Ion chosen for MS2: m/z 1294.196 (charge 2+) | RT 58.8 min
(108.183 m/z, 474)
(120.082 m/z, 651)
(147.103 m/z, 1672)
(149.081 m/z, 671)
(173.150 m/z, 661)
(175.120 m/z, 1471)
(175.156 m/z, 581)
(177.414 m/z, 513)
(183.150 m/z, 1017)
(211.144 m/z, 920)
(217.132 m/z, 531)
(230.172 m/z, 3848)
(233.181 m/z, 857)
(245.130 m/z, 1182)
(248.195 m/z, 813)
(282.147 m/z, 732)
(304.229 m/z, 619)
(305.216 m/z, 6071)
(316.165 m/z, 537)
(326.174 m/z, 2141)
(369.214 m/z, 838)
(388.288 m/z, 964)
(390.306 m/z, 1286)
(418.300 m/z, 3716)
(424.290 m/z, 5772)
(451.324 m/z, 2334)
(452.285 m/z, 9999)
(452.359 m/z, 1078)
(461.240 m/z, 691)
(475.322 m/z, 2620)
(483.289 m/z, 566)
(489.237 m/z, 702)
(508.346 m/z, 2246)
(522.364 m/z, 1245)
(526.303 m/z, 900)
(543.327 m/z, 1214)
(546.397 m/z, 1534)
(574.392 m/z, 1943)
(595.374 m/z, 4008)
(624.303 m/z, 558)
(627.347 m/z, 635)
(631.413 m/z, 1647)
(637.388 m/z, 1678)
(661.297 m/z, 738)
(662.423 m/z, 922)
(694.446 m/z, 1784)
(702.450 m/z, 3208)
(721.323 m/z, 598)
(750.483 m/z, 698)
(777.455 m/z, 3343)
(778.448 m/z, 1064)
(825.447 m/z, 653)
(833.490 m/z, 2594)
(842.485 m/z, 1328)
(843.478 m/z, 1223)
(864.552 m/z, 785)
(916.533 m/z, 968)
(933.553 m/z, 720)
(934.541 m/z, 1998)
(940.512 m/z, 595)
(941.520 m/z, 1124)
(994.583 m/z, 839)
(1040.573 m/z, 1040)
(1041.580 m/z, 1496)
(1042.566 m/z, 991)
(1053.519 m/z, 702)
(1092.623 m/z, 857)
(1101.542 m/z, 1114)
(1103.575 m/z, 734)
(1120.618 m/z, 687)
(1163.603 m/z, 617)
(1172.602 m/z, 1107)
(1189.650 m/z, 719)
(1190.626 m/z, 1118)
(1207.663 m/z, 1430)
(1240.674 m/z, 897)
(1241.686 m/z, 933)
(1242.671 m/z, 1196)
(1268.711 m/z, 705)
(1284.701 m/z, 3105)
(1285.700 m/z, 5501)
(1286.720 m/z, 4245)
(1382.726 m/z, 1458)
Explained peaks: 175.120 [y1], 543.327 [y5], 842.485 [y8], 1040.573 [y10], 1284.701 [y12], 452.285 [b1], 662.423 [b3], 777.455 [b4], 940.512 [b5], 1103.575 [b6], 1190.626 [b7], 316.165 [y3-17], 526.303 [y5-17], 627.347 [y6-17], 825.447 [y8-17], 1172.602 [b7-18], 1382.726 [b9-18], 424.290 [a1], 1285.700 [p-17(2+)], 326.174 [int PLD], 369.214 [int PLTG], 461.240 [int YSIP], 489.237 [int PLDY], 120.082 [Imm-F], 305.216 [cleaved tag]
Best match: [+304.2071]-FPLDYYSIPFPTPTTPLTGR - 99%
Theoretical neutral mass: 2586.3695 Da
Intensity explained: 40%
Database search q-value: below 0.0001
Measured neutral mass: 2586.377 Da
Order not shown by the fragments: P2-L3, P9-F10, P11-T12, P13-T15, P16-G19

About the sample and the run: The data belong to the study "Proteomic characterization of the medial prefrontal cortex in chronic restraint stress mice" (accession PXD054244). The sample was sourced from Mus musculus. Conditions of this sample: material: medial prefrontal cortex. The peptides result from digestion with trypsin. The spectra were recorded on Orbitrap Fusion Lumos.